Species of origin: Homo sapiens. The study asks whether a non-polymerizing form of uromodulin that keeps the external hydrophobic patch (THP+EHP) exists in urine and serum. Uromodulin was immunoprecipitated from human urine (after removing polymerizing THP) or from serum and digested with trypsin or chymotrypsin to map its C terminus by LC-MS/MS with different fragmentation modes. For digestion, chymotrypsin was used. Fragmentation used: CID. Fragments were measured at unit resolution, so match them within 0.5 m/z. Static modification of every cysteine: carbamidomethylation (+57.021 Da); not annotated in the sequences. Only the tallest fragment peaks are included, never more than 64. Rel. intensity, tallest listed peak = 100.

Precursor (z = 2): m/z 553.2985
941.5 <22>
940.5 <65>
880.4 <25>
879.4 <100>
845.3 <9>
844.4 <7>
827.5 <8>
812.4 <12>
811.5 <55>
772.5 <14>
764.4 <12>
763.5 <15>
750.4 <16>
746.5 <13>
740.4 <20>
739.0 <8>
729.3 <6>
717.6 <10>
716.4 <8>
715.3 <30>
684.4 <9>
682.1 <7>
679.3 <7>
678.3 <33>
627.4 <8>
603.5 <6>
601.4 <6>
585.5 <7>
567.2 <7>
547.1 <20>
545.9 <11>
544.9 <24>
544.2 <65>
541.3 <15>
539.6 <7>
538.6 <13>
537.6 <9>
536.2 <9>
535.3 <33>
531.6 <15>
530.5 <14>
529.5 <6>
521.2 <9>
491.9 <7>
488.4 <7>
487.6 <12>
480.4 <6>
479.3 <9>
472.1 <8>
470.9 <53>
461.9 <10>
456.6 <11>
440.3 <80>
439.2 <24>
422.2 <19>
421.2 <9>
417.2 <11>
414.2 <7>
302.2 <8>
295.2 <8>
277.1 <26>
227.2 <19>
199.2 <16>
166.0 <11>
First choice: LLEDRIAEF
Assignment confidence: near certain
Mods: none
Elemental formula: C50H80N12O16
Error: +0.8 ppm
Share of listed intensity explained: 53%
Backbone bonds with an ion: 6 of 8
Peptide ends: one end was not made by the enzyme
Explained peaks: y1 (166.0), a2 (199.2), b2 (227.2), y2-H2O (277.1), y2 (295.2), y7^2+ (440.3), b8^2+ (470.9), y4 (479.3), p-H2O^2+ (544.2), b5 (627.4), b6 (740.4), y6 (750.4), b7 (811.5), b7 isotope (812.4), y7 (879.4), y7 isotope (880.4), b8 (940.5), b8 isotope (941.5)